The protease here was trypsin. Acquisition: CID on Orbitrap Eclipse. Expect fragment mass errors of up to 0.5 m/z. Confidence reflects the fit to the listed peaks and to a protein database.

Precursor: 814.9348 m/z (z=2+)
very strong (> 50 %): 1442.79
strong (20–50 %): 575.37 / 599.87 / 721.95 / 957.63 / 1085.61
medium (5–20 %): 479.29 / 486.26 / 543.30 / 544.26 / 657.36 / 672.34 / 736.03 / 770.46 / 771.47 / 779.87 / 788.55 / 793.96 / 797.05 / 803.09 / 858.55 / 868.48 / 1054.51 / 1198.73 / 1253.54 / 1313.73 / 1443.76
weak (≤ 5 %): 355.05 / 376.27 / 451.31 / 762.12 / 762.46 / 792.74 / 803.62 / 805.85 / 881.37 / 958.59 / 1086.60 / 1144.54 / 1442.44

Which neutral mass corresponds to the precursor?
1627.855 Da [(m/z − 1.00728) × 2].

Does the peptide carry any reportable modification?
Yes. Modification entry: a TMTpro tag on the N-terminus.

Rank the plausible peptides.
{"[TMTpro]-AAGAPWVQLDEPA": "very high"}

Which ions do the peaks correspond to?
- b11, 1442.79
- y8 or b7, 957.63
- b4, 575.37
- b8, 1085.61
- b11 13C, 1443.76
- y6 or b5, 672.34
- y9, 1054.51
- b9, 1198.73
- b6, 858.55
- b10, 1313.73
- b3-H2O, 486.26
- y7, 771.47
- y12, 1253.54
- y5, 544.26
- precursor-H2O^2, 805.85
- b1, 376.27
- b8 13C, 1086.60

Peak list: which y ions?
y5, y7, y9 and y12.